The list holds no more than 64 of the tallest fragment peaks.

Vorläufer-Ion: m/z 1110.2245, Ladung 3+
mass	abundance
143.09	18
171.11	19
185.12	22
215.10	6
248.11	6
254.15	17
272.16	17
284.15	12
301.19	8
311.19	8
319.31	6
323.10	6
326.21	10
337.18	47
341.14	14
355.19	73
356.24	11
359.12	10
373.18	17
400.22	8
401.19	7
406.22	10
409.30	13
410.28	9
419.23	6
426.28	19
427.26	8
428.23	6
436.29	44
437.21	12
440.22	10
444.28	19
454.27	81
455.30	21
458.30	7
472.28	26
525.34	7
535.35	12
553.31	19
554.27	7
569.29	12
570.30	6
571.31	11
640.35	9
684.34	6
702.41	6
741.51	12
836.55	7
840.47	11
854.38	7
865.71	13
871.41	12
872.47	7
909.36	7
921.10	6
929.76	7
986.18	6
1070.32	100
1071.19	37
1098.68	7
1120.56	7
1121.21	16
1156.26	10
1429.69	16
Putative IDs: {"GITTVVDNAFATPALQRPMDFGADVTAYSATK": "99%"}
Modifications: none; Formula: C147H230N38O48S; Theoretical neutral mass: 3327.6445 Da; Precursor error: +2.1 ppm; Share of listed intensity explained: 64%; Source protein: O-succinylhomoserine sulfhydrylase (metZ, A0A7Y7QVC1); Order taken from the database: G1-I2, D7-A9, P13-L15, R17-D24, T31-K32
Fragment matches: 143.09 = a(2); 171.11 = b(2); 248.11 = y(2); 254.15 = b(3)-H2O; 272.16 = b(3); 301.19 = y(3)-H2O; 319.31 = y(3); 355.19 = b(4)-H2O; 356.24 = b(4)-H2O M+1; 373.18 = b(4); 406.22 = y(4); 436.29 = b(9)(2+); 444.28 = a(5); 454.27 = b(5)-H2O; 455.30 = b(5)-H2O M+1; 472.28 = b(5); 553.31 = b(6)-H2O; 554.27 = b(6)-H2O M+1; 569.29 = y(5); 571.31 = b(6); 640.35 = y(6); 741.51 = y(7); 840.47 = y(8); 854.38 = b(9)-NH3; 865.71 = y(16)(2+); 871.41 = b(9); 872.47 = b(9) M+1; 929.76 = y(17)(2+); 1070.32 = y(20)(2+); 1120.56 = y(21)(2+); 1156.26 = y(22)(2+); 1429.69 = y(27)(2+)

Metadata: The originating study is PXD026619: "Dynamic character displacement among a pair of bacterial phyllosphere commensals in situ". Species in the dataset: Rhizobium sp. Leaf68 and Sphingomonas sp. Leaf257. Digestion was done with trypsin. Instrument and fragmentation method: Orbitrap Fusion, HCD. Fragments were measured at unit resolution, so match them within 0.5 m/z.